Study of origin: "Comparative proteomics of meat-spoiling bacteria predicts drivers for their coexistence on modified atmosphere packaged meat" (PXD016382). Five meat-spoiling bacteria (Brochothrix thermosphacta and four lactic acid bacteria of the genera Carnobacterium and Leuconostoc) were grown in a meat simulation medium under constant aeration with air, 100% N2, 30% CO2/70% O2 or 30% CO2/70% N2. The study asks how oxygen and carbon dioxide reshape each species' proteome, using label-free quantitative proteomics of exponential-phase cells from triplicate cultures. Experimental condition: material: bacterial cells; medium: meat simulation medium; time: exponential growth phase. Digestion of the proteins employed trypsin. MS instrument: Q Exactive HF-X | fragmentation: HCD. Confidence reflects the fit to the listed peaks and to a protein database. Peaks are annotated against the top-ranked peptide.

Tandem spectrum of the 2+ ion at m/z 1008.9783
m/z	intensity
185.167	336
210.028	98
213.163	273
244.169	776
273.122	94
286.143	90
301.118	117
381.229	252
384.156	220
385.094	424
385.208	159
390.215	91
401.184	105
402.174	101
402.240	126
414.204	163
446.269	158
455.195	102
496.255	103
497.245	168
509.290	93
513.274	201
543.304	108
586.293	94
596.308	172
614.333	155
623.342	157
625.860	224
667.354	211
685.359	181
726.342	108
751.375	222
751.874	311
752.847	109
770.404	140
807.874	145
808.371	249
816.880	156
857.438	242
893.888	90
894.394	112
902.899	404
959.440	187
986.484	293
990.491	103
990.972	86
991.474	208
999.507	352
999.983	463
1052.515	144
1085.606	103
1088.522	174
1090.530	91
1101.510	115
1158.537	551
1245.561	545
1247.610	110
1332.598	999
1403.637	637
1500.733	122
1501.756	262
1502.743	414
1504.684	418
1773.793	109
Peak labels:
ion	m/z
y12	1332.598
y2	244.169
y13	1403.637
y10	1158.537
y11	1245.561
p-H2O++	999.983
y14	1504.684
y17++	902.899
a2	185.167
y8	986.484
b2	213.163
y3	381.229
y15-NH3++	808.371
y7	857.438
b7-H2O	667.354
b5	513.274
y18++	959.440
b7	685.359
b6-H2O	596.308
int(LGDQ)	414.204
b4	385.208
y5	623.342
y15++	816.880
y15-H2O++	807.874
y6	770.404
int(GDQ)	301.118
y9	1101.510
y17-NH3++	894.394
b17	1773.793
y14++	752.847
y4	509.290
y17-H2O++	893.888
int(LGD)	286.143
Interpretation: VLGDQTASSGDESFNQHPK (prob. 99%)
Mods: none
Precursor error: +11.7 ppm
Share of listed intensity explained: 64%
Backbone bonds with an ion: 16 of 18
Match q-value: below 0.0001
Measured neutral mass: 2015.942 Da